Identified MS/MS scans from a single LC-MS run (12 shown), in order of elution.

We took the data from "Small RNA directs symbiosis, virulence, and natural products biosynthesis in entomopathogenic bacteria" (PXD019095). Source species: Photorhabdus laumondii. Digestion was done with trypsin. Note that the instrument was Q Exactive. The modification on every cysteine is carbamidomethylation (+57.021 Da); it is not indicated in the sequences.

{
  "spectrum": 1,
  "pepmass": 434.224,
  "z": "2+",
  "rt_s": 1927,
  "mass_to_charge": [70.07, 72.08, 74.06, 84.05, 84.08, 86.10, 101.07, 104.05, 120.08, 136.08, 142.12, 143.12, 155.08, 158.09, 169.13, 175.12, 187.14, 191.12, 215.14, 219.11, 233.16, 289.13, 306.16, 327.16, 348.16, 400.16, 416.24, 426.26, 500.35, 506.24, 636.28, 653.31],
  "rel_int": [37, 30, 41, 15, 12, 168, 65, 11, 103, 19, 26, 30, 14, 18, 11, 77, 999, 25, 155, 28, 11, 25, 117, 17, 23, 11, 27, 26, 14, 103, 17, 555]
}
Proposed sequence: TIFAEMR
Conf.: confident, 99%
Organism: Photorhabdus laumondii | Measured neutral mass: 866.433 Da | Residues the ladder does not order: T1-I2, A4-E5
Annotation:
74.06	a1
84.05	imm(E-H2O)
86.10	imm(L/I)
104.05	imm(M)
120.08	imm(F)
158.09	y1-NH3
175.12	y1
187.14	a2
191.12	internal-FA-CO
215.14	b2
219.11	internal-FA
289.13	y2-NH3
306.16	y2
327.16	y5++
348.16	internal-FAE
506.24	y4
636.28	y5-NH3
653.31	y5

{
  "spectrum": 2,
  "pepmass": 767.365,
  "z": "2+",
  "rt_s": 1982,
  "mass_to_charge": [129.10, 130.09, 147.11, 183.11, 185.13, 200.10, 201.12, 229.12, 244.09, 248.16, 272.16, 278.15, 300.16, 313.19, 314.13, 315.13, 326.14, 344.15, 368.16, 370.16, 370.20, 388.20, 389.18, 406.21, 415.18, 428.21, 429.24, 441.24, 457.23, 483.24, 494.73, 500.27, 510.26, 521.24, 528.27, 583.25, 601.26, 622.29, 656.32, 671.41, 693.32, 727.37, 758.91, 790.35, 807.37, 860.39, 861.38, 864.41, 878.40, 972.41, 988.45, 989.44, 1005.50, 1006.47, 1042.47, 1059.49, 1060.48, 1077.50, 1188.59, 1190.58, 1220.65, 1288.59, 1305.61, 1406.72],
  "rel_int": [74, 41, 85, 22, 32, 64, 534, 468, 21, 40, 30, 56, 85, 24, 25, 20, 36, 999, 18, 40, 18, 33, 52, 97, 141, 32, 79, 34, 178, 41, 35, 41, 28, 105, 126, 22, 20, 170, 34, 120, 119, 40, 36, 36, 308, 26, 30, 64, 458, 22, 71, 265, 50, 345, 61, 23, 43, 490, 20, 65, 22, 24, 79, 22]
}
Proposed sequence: DLDLAQANATDQMK
Conf.: confident, 99%
Organism: Photorhabdus laumondii | Measured neutral mass: 1532.715 Da | Residues the ladder does not order: D1-L2
Annotation:
129.10	y1-H2O
130.09	y1-NH3
147.11	y1
185.13	internal-LA
200.10	internal-AQ
201.12	a2
229.12	b2
244.09	internal-DQ
278.15	y2
300.16	internal-DLA
313.19	internal-LAQ
326.14	b3-H2O
344.15	b3
388.20	y3-H2O
389.18	y3-NH3
406.21	y3
428.21	internal-DLAQ
429.24	a4
457.23	b4
494.73	y9-H2O++
500.27	a5
510.26	b5-H2O
521.24	y4
528.27	b5
622.29	y5
656.32	b6
693.32	y6
727.37	b7
790.35	y7-NH3
807.37	y7
861.38	y8-NH3
878.40	y8
988.45	y9-H2O
989.44	y9-NH3
1006.47	y9
1059.49	y10-H2O
1060.48	y10-NH3
1077.50	y10
1190.58	y11
1288.59	y12-NH3
1305.61	y12

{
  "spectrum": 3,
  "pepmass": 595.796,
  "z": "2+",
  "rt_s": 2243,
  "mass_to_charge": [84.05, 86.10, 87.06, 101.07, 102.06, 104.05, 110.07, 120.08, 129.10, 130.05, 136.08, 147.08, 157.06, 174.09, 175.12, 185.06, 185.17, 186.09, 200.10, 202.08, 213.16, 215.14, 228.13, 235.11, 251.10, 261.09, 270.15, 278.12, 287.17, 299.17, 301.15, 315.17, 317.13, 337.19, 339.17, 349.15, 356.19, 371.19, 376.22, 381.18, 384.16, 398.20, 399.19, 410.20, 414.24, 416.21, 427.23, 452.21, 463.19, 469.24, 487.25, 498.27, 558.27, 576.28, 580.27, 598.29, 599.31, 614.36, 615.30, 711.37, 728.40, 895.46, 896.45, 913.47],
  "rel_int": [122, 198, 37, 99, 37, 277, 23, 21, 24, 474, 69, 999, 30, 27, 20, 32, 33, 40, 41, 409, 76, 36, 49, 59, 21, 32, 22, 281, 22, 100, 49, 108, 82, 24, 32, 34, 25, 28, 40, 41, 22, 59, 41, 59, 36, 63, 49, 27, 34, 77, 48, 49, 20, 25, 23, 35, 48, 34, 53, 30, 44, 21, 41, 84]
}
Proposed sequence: SNLTAQINAMQ
Conf.: confident, 99%
Organism: Photorhabdus laumondii | Measured neutral mass: 1189.577 Da | Residues the ladder does not order: S1-N2
Annotation:
84.05	imm(Q-NH3)
86.10	imm(L/I)
87.06	imm(N)
101.07	imm(Q)
104.05	imm(M)
130.05	y1-NH3
147.08	y1
174.09	a2
185.06	b2-NH3
186.09	internal-NA
200.10	internal-AQ
202.08	b2
215.14	internal-LT
228.13	internal-NL
261.09	y2-NH3
278.12	y2
287.17	a3
299.17	internal-INA
301.15	internal-TAQ
315.17	b3
317.13	internal-NAM
349.15	y3
356.19	internal-QIN
398.20	b4-H2O
399.19	b4-NH3
414.24	internal-LTAQ
416.21	b4
427.23	internal-AQIN
463.19	y4
469.24	b5-H2O
487.25	b5
576.28	y5
598.29	b6-NH3
615.30	b6
711.37	b7-NH3
728.40	b7
895.46	b9-H2O
896.45	b9-NH3
913.47	b9

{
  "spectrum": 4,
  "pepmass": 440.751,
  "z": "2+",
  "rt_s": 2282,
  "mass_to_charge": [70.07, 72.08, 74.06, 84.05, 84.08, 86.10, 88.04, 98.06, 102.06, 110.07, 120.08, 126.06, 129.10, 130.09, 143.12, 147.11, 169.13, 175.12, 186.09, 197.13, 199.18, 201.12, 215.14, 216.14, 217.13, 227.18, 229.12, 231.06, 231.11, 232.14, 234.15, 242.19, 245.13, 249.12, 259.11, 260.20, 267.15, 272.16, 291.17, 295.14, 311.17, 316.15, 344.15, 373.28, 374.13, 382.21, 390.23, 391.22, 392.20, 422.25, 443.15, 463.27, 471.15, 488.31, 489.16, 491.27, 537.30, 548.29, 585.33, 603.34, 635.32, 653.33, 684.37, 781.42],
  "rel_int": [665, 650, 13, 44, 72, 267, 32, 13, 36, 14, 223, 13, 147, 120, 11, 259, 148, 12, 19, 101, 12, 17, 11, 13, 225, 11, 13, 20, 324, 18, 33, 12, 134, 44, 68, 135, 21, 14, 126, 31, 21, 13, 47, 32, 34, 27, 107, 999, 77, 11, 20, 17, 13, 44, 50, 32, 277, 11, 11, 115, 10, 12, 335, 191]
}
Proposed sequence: VPFFVGSK
Conf.: confident, 99%
Organism: Photorhabdus laumondii | Measured neutral mass: 879.487 Da | Residues the ladder does not order: none
Annotation:
70.07	imm(P)
72.08	imm(V)
84.08	imm(K-NH3)
120.08	imm(F)
129.10	y1-H2O
130.09	y1-NH3
147.11	y1
169.13	a2
197.13	b2
216.14	y2-H2O
217.13	internal-PF-CO
234.15	y2
245.13	internal-PF
267.15	internal-FF-CO
291.17	y3
295.14	internal-FF
382.21	y7-H2O++
390.23	y4
391.22	y7++
392.20	internal-PFF
463.27	a4
491.27	b4
537.30	y5
548.29	internal-PFFVG
635.32	internal-PFFVGS
684.37	y6
781.42	y7

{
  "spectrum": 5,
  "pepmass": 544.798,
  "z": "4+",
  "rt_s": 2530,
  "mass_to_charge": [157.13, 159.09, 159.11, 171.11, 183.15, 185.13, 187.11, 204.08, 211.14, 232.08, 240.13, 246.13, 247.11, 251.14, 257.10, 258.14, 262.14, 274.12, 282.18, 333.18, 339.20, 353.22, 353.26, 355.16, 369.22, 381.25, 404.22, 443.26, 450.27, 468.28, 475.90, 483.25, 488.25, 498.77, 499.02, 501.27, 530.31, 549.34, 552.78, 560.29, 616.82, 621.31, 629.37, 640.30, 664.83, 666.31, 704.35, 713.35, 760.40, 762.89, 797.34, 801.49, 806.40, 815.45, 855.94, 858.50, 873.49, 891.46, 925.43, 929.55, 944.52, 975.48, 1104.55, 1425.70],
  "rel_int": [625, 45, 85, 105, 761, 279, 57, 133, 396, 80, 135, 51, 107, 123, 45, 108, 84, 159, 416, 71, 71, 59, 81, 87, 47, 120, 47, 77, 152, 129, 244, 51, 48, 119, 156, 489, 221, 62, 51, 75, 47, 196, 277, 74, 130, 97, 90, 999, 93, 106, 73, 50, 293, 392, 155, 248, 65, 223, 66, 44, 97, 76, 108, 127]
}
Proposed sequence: ALPLAVSVPSHCALMKPAADK
Conf.: confident, 99%
Organism: Photorhabdus laumondii | Measured neutral mass: 2175.163 Da | Residues the ladder does not order: A1-L2, M15-K16, D20-K21
Annotation:
157.13	a2
159.11	internal-VS-CO
171.11	internal-AV
183.15	internal-LP-CO
185.13	b2
187.11	internal-VS
204.08	internal-CA-CO
211.14	internal-LP
232.08	internal-CA
240.13	internal-PAA
251.14	y5++
258.14	internal-AVS
262.14	y2
282.18	b3
333.18	y3
355.16	internal-PAAD
381.25	internal-PLAV
404.22	y4
468.28	internal-PLAVS
475.90	y13+++
483.25	y5-H2O
498.77	y19++++
499.02	y19++++ isotope
501.27	y5
552.78	y10++
616.82	b12++
621.31	y11++
664.83	y12++
666.31	internal-PSHCAL
704.35	y13-H2O++
713.35	y13++
760.40	y7
762.89	y14++
806.40	y15++
855.94	y16++
873.49	y8
891.46	y17++
944.52	y9
1104.55	y10
1425.70	y13

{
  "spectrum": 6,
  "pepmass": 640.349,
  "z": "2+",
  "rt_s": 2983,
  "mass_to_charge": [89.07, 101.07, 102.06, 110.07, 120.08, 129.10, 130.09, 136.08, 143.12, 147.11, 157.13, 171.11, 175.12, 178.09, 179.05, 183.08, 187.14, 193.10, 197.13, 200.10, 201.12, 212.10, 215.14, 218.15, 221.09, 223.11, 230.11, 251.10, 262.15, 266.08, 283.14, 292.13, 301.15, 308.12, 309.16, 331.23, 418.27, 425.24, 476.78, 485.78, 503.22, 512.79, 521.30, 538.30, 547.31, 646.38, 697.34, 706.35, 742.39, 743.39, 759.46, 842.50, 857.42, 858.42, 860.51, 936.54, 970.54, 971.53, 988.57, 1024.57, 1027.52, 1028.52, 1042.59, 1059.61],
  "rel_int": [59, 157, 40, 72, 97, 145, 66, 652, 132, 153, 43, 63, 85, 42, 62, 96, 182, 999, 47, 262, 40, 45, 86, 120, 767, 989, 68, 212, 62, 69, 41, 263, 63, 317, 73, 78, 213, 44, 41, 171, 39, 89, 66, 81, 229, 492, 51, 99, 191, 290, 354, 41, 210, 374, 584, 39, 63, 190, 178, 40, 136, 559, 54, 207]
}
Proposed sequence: GYAQTIVESLAK
Conf.: confident, 99%
Organism: Photorhabdus laumondii | Measured neutral mass: 1278.683 Da | Residues the ladder does not order: G1-Y2
Annotation:
101.07	imm(Q)
102.06	imm(E)
129.10	y1-H2O
130.09	y1-NH3
136.08	imm(Y)
147.11	y1
187.14	internal-TI-CO
193.10	a2
197.13	internal-TI-H2O
200.10	internal-AQ
201.12	y2-NH3
212.10	internal-QT-H2O
215.14	internal-TI
218.15	y2
221.09	b2
230.11	internal-QT
283.14	internal-AQT-H2O
292.13	b3
301.15	internal-AQT
331.23	y3
418.27	y4
485.78	y9-H2O++
503.22	b5-H2O
521.30	y10-H2O++
547.31	y5
646.38	y6
759.46	y7
842.50	y8-H2O
860.51	y8
988.57	y9
1042.59	y10-NH3
1059.61	y10
Probable co-eluting peptide: SYGLDGFYISR [z=2] - y1 175.12, b2 251.10, y2 262.15, b3 308.12, y4 538.30, y6 742.39, y7 857.42, y9 1027.52

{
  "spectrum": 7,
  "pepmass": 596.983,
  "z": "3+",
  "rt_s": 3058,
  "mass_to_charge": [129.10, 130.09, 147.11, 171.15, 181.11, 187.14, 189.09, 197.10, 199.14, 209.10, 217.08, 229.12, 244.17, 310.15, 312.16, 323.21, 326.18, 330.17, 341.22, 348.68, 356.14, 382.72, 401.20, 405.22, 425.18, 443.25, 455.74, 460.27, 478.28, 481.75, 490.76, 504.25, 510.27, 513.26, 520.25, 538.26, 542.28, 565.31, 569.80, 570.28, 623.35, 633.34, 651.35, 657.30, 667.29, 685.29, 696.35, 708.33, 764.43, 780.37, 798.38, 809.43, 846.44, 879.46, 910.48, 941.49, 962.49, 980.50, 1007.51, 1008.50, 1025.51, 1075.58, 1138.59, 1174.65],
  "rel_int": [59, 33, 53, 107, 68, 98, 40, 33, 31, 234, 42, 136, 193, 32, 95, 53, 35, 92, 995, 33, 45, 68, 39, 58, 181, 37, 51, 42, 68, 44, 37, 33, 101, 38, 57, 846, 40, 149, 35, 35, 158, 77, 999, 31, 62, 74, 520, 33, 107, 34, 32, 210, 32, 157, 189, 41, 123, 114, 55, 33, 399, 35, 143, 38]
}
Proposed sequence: HATDLIIDTIMSHPPK
Conf.: confident, 99%
Organism: Photorhabdus laumondii | Measured neutral mass: 1787.927 Da | Residues the ladder does not order: H1-A2
Annotation:
129.10	y1-H2O
130.09	y1-NH3
147.11	y1
181.11	a2
189.09	internal-TD-CO
209.10	b2
217.08	internal-TD
229.12	internal-DL
244.17	y2
310.15	b3
312.16	internal-TDL-H2O
323.21	y3-H2O
326.18	b6++
330.17	internal-TDL
341.22	y3
348.68	y6++
356.14	internal-MSH
382.72	b7++
401.20	internal-ATDL
405.22	y7++
425.18	b4
443.25	internal-TDLI
455.74	y8++
460.27	y4-H2O
478.28	y4
481.75	b9-H2O++
490.76	b9++
504.25	y9-H2O++
510.27	a5
513.26	y9++
520.25	b5-H2O
538.26	b5
565.31	y5
569.80	y10++
623.35	a6
633.34	b6-H2O
651.35	b6
696.35	y6
764.43	b7
809.43	y7
879.46	b8
910.48	y8
962.49	b9-H2O
980.50	b9
1007.51	y9-H2O
1008.50	y9-H2O isotope
1025.51	y9
1075.58	b10-H2O
1138.59	y10

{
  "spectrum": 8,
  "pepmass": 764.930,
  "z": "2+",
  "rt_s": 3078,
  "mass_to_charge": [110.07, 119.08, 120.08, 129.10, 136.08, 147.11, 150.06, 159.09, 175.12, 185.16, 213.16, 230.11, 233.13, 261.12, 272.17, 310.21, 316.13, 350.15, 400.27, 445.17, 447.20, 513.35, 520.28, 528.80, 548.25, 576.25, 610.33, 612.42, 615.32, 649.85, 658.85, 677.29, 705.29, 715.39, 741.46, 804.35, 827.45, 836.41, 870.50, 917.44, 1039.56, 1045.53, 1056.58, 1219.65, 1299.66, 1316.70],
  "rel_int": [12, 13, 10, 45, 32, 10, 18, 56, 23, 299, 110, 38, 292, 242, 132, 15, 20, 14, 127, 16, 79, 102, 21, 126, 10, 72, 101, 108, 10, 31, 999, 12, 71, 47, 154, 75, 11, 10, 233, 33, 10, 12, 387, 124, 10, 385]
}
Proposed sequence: VIPYWEEVIKPR
Conf.: confident, 99%
Organism: Photorhabdus laumondii | Measured neutral mass: 1527.845 Da | Residues the ladder does not order: none
Annotation:
136.08	imm(Y)
159.09	imm(W)
175.12	y1
185.16	a2
213.16	b2
233.13	internal-PY-CO
261.12	internal-PY
272.17	y2
310.21	b3
316.13	internal-WE
350.15	internal-YW
400.27	y3
445.17	internal-WEE
447.20	internal-PYW
513.35	y4
520.28	y8-NH3++
528.80	y8++
576.25	internal-PYWE
610.33	y9++
612.42	y5
649.85	y10-H2O++
658.85	y10++
705.29	internal-PYWEE
715.39	y11++
741.46	y6
804.35	internal-PYWEEV
870.50	y7
917.44	b7
1039.56	y8-NH3
1056.58	y8
1219.65	y9
1316.70	y10

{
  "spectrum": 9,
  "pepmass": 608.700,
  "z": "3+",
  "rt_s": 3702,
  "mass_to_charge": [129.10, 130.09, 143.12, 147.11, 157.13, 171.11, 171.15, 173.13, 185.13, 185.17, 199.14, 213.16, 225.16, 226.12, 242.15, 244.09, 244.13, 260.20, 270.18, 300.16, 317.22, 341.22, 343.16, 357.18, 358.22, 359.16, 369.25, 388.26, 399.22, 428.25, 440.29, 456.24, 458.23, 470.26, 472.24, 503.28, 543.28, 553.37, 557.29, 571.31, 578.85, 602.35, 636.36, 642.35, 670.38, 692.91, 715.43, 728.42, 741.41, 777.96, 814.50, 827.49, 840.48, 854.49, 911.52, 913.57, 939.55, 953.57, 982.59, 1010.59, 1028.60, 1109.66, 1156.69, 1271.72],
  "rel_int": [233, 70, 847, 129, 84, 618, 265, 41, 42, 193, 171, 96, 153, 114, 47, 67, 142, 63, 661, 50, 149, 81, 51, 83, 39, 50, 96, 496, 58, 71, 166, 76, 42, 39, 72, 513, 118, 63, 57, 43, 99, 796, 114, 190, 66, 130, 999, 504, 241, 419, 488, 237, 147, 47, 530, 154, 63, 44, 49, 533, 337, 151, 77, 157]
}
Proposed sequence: GIVVAIDKDVVLVDAGLK
Conf.: confident, 99%
Organism: Photorhabdus laumondii | Measured neutral mass: 1823.078 Da | Residues the ladder does not order: G1-I2
Annotation:
129.10	y1-H2O
130.09	y1-NH3
143.12	a2
147.11	y1
157.13	internal-AI-CO
171.11	b2
171.15	internal-VV-CO
185.13	internal-AI
185.17	internal-IV-CO
199.14	internal-VV
213.16	internal-IV
242.15	internal-AGL
244.09	internal-DAG
244.13	internal-DK
260.20	y2
270.18	b3
300.16	internal-AID
317.22	y3
343.16	internal-VDAG
357.18	internal-DAGL
358.22	y7++
359.16	internal-DKD
369.25	b4
388.26	y4
399.22	internal-VAID
428.25	internal-AIDK
440.29	b5
458.23	internal-DKDV
472.24	internal-IDKD
503.28	y5
553.37	b6
578.85	y11++
602.35	y6
636.36	y12++
692.91	y13++
715.43	y7
728.42	y14++
777.96	y15++
814.50	y8
827.49	y16++
911.52	b9
913.57	y9
982.59	a10
1010.59	b10
1028.60	y10
1109.66	b11
1156.69	y11
1271.72	y12

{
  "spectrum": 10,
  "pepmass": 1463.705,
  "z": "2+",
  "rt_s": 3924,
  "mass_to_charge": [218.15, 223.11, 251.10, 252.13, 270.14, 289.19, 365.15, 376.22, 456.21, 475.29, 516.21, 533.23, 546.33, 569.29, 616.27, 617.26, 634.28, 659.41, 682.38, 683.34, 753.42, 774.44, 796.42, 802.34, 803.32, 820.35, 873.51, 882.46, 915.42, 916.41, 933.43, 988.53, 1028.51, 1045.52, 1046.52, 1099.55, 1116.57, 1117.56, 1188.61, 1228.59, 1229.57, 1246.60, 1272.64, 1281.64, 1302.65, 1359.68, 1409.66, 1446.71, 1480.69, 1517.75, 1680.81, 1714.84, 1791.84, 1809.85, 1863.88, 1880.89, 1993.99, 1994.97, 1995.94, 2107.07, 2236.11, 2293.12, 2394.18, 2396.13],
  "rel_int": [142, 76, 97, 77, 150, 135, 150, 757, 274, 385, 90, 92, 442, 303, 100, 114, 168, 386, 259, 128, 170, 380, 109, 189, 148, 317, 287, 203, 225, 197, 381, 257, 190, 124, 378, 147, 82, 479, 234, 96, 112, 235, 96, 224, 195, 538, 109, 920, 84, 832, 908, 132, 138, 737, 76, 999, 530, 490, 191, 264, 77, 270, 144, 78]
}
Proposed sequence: SYNPATGELLAEYASGNAEDVDLAVSAAK
Conf.: confident, 99%
Organism: Photorhabdus laumondii | Measured neutral mass: 2925.395 Da | Residues the ladder does not order: S1-Y2, P4-A5, A18-E19, A28-K29
Annotation:
218.15	y2
223.11	a2
251.10	b2
252.13	internal-PAT-H2O
270.14	internal-PAT
289.19	y3
365.15	b3
376.22	y4
456.21	internal-PATGE
475.29	y5
516.21	b5-NH3
533.23	b5
546.33	y6
569.29	internal-PATGEL
616.27	b6-H2O
617.26	b6-NH3
634.28	b6
659.41	y7
774.44	y8
802.34	b8-H2O
803.32	b8-NH3
820.35	b8
873.51	y9
915.42	b9-H2O
916.41	b9-NH3
933.43	b9
988.53	y10
1028.51	b10-H2O
1045.52	y21-NH3++
1046.52	b10
1099.55	b11-H2O
1117.56	b11
1188.61	y12
1228.59	b12-H2O
1229.57	b12-NH3
1246.60	b12
1272.64	y26-H2O++
1281.64	y26++
1302.65	y13
1359.68	y14
1409.66	b13
1446.71	y15
1480.69	b14
1517.75	y16
1680.81	y17
1880.89	y19
1993.99	y20
1994.97	y20 isotope
1995.94	y20 2nd isotope
2107.07	y21
2236.11	y22
2293.12	y23
2394.18	y24

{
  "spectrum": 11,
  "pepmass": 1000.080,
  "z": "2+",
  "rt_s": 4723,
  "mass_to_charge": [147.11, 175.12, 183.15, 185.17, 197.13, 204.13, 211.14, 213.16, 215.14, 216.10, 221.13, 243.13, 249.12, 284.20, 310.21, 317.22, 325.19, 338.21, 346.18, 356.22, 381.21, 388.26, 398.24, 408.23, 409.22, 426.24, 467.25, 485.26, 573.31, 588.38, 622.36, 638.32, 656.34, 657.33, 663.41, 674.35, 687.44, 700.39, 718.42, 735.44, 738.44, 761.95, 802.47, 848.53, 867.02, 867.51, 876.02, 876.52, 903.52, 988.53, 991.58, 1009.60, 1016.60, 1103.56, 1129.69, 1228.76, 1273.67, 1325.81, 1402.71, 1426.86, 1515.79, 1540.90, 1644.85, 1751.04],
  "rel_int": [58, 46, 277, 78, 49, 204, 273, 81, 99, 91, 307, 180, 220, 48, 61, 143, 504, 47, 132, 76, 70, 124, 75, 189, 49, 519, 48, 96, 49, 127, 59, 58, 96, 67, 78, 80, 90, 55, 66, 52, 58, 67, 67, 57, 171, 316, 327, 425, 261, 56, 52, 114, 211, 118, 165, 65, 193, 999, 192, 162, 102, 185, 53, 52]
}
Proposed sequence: TFPLNTPVLITDVSLAIGK
Conf.: confident, 99%
Organism: Photorhabdus laumondii | Measured neutral mass: 1998.145 Da | Residues the ladder does not order: T1-F2, S14-L15
Annotation:
147.11	y1
183.15	internal-PL-CO
185.17	internal-VL-CO
197.13	internal-PV
204.13	y2
211.14	internal-PL
213.16	internal-VL
215.14	internal-IT
216.10	internal-NT
221.13	a2
249.12	b2
310.21	internal-PVL
317.22	y3
325.19	internal-PLN
346.18	b3
388.26	y4
426.24	internal-PLNT
573.31	b5
588.38	y6
622.36	internal-PLNTPV
656.34	b6-H2O
657.33	b6-NH3
663.41	y13++
674.35	b6
687.44	y7
761.95	y15-H2O++
802.47	y8
867.02	y17-H2O++
867.51	y17-NH3++
876.02	y17++
876.52	y17++ isotope
903.52	y9
1016.60	y10
1129.69	y11
1228.76	y12
1325.81	y13
1426.86	y14
1540.90	y15
1751.04	y17

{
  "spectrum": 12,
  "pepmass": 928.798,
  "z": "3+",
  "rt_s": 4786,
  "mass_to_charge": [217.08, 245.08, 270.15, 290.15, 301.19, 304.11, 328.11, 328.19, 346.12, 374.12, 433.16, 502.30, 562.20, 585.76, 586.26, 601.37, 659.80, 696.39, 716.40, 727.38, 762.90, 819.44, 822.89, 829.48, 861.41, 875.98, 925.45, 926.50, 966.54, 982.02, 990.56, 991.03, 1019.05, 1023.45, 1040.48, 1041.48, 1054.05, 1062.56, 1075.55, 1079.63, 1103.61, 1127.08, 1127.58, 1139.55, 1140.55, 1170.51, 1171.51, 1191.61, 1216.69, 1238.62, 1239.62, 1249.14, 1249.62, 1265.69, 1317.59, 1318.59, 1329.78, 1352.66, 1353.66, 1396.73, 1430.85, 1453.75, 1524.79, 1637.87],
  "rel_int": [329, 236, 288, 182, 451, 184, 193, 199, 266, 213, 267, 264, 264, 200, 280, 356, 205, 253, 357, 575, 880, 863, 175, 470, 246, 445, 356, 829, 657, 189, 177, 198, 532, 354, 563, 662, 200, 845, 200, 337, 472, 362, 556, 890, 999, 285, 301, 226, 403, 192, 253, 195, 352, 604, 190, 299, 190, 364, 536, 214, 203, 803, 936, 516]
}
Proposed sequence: VSTDEESGQTIIAGMGELHLDVLVDR
Conf.: confident, 99%
Organism: Photorhabdus laumondii | Measured neutral mass: 2783.372 Da | Residues the ladder does not order: V1-D4, G8-Q9, G16-E17, L23-V24, D25-R26
Annotation:
217.08	internal-TD
245.08	internal-DE
270.15	b3-H2O
290.15	y2
301.19	y5++
304.11	internal-STD
328.11	internal-TDE-H2O
328.19	internal-LDV
346.12	internal-TDE
374.12	internal-DEE
433.16	internal-STDE
502.30	y4
601.37	y5
716.40	y6
727.38	y13++
762.90	y14++
819.44	y15++
829.48	y7
875.98	y16++
926.50	y17++
966.54	y8
982.02	y18-NH3++
1019.05	y19++
1054.05	y20-NH3++
1062.56	y20++
1079.63	y9
1127.08	y21++
1127.58	y21++ isotope
1191.61	y22++
1239.62	b24-NH3++
1265.69	y11
1396.73	y12
1453.75	y13
1524.79	y14
1637.87	y15
Probable co-eluting peptide: TNDPHSATAQFFINVVDNDFLNFR [z=3] - y5 696.39, y7 925.45, b10 1023.45, y8 1040.48, y9 1139.55, b11 1170.51, y10 1238.62, b12 1317.59, y11 1352.66